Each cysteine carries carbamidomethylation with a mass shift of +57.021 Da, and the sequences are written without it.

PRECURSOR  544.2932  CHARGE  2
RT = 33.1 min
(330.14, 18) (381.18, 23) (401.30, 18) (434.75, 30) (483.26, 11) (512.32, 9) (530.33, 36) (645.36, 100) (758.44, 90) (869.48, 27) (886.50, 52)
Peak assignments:
330.14,b3
434.75,y7-H2O²⁺
512.32,y4-H2O
530.33,y4
645.36,y5
758.44,y6
869.48,y7-NH3
886.50,y7
Ranked matches:
1. SNQLDEILR (99%)
Modified residues: none
Molecular formula: C45H78N14O17
Intensity explained: 88%
Bonds covered: 4 of 8
Species: Arabidopsis thaliana
Observed mass: 1086.572 Da

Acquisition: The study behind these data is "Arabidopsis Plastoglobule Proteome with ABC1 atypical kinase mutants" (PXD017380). The sample was sourced from Arabidopsis thaliana. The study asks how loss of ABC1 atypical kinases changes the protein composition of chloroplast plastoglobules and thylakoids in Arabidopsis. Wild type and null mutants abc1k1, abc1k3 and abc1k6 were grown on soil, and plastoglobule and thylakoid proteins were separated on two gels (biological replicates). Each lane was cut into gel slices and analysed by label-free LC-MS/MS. Experimental condition: strain: Col-0; time: 2.5 weeks growth; medium: soil, 16 hour photoperiod. Protease used: trypsin. MS/MS acquired on Q Exactive.